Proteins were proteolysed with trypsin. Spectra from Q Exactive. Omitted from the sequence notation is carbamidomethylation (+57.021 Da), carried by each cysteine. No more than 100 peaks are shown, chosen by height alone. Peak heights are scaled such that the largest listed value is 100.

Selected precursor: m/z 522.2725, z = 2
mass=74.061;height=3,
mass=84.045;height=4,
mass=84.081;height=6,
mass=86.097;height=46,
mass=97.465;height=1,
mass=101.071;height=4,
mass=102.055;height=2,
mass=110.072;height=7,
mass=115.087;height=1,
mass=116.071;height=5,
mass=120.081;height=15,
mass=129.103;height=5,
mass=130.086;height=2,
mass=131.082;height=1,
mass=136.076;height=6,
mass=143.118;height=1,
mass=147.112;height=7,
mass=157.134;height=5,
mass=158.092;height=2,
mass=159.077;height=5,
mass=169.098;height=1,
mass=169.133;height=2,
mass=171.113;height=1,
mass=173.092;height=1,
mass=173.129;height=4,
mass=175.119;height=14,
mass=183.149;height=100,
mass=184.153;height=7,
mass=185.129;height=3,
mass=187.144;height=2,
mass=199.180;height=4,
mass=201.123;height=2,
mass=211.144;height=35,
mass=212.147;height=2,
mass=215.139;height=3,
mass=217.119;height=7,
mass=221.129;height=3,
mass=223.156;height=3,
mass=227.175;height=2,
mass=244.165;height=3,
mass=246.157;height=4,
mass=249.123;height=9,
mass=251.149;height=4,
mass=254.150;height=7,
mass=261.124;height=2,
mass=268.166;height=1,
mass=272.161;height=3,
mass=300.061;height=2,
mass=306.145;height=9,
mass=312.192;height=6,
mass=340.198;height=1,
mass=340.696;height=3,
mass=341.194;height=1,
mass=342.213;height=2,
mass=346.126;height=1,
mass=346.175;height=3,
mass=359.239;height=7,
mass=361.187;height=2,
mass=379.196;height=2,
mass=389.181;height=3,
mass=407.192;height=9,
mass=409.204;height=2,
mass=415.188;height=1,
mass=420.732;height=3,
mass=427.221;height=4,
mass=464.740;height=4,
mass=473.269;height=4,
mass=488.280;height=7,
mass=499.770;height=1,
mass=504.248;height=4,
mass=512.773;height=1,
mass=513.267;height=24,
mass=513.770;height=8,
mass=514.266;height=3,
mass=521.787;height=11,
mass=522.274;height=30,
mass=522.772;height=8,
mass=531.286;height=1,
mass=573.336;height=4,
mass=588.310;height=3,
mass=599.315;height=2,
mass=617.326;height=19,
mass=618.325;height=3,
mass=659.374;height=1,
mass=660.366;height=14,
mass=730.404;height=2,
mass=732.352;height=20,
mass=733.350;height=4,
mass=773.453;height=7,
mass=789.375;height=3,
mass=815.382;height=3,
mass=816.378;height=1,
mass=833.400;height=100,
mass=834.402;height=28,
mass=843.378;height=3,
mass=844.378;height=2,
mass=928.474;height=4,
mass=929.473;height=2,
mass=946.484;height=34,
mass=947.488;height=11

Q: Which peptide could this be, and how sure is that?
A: PLTDEELAR
Est. probability: 99%

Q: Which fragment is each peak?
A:
- y1, 175.119
- y2, 246.157
- y3, 359.239
- y4, 488.280
- y5, 617.326
- y6, 732.352
- y7, 833.400
- y8, 946.484
- b2, 211.144
- b3, 312.192
- b4, 427.221
- y1-NH3, 158.092
- y3-NH3, 342.213
- y5-H2O, 599.315
- y7-H2O, 815.382
- y8-H2O, 928.474
- y8-H2O^2+, 464.740
- b4-H2O, 409.204
- a2, 183.149
- precursor-H2O^2+, 513.267
- precursor^2+, 522.274
- LA-CO internal, 157.134
- LA internal, 185.129
- LT-CO internal, 187.144
- LT internal, 215.139
- TDE internal, 346.126
- immonium T, 74.061
- immonium E-H2O, 84.045
- immonium L/I, 86.097
- immonium E, 102.055
- a2 13C, 184.153
- b2 13C, 212.147
- precursor-H2O^2+ 13C, 513.770
- precursor^2+ 13C, 522.772
- y5 13C, 618.325
- y6 13C, 733.350
- y7-H2O 13C, 816.378
- y7 13C, 834.402
- y8-H2O 13C, 929.473
- y8 13C, 947.488

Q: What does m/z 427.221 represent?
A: m/z 427.221 is labelled b4, which refers to the first 4 residues (PLTD), charge 1+.